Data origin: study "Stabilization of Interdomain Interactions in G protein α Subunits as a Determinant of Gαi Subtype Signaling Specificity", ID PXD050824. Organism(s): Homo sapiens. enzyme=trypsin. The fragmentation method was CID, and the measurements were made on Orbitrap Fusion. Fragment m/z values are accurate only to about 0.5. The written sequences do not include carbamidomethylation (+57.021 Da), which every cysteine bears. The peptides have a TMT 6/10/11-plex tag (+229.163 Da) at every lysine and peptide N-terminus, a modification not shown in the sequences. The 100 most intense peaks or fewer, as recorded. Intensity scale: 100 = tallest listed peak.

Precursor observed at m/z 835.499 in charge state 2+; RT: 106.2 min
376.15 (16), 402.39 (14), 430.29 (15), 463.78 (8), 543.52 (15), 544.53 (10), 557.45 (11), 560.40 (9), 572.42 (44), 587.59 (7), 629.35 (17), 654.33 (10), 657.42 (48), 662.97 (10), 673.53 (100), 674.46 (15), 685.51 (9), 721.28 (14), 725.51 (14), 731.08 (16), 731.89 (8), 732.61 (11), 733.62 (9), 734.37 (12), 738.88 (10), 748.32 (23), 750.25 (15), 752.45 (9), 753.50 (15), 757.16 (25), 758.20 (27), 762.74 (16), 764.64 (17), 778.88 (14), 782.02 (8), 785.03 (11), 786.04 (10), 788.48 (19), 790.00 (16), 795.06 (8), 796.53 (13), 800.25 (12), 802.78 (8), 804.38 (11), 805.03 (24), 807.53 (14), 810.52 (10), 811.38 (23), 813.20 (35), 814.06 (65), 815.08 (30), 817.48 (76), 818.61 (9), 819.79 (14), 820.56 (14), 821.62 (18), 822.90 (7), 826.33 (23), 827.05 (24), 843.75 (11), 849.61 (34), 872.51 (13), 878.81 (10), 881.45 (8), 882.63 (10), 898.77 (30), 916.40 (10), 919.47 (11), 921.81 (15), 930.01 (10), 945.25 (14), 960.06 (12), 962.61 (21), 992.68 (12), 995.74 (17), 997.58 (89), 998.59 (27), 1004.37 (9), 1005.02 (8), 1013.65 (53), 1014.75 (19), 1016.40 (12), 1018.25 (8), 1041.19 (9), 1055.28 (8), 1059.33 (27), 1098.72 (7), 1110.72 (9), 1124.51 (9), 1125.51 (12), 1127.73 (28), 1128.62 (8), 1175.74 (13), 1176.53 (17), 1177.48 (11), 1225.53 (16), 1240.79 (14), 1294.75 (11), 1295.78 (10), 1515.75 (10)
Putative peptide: SLLNPQDTPVK, very high
Modifications: only the fixed ones | Elemental formula: C69[13C]8H130N16[15N]2O22 | Calculated mass: 1668.9816 Da | Explained intensity: 31% | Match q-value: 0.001 | Observed mass: 1668.983 Da
Fragment matches:
402.39 → a2
430.29 → b2
543.52 → b3
572.42 → y3
629.35 → a4
657.42 → b4
673.53 → y4
674.46 → y4 isotope
788.48 → y5
882.63 → b6
997.58 → b7
998.59 → b7 isotope
1013.65 → y7
1014.75 → y7 isotope
1098.72 → b8
1127.73 → y8
1128.62 → y8 isotope
1240.79 → y9
1294.75 → b10
1295.78 → b10 isotope